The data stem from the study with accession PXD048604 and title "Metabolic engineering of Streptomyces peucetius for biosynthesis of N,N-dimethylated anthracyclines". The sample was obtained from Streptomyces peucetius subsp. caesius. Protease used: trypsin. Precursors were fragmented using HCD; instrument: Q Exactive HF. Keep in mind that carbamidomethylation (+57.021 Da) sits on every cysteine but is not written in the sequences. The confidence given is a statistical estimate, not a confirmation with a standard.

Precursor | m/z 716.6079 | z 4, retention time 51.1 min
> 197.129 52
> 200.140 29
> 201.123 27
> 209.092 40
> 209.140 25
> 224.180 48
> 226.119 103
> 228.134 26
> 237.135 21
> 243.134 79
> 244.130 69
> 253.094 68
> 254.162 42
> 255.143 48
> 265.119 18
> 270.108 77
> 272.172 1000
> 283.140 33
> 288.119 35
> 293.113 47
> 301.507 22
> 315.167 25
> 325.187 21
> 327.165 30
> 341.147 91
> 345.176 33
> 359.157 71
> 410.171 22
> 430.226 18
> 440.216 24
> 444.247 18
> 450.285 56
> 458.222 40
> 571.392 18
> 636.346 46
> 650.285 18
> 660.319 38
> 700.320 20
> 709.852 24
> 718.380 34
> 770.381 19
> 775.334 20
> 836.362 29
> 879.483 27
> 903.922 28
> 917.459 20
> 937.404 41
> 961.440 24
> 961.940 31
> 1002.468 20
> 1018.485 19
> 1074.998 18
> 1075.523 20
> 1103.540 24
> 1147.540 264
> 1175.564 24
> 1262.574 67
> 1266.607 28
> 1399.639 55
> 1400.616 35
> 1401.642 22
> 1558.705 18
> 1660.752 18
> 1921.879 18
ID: DKTVNIN(deam)FFIHDPITGEQYSRDPR
Confidence in the match: 25%
Runners-up: DKTVN(deam)INFFIHDPITGEQYSRDPR 25%
Observed mass: 2862.402 Da
Fragment assignments under the best match:
b2-H2O+: 226.119
b2+: 244.130
y2-H2O+: 254.162
y2-NH3+: 255.143
int TGE-H2O: 270.108
y2+: 272.172
int TGE: 288.119
int TVN: 315.167
b3-H2O+: 327.165
b3+: 345.176
int N(deam)FF: 410.171
b4+: 444.247
y12++: 709.852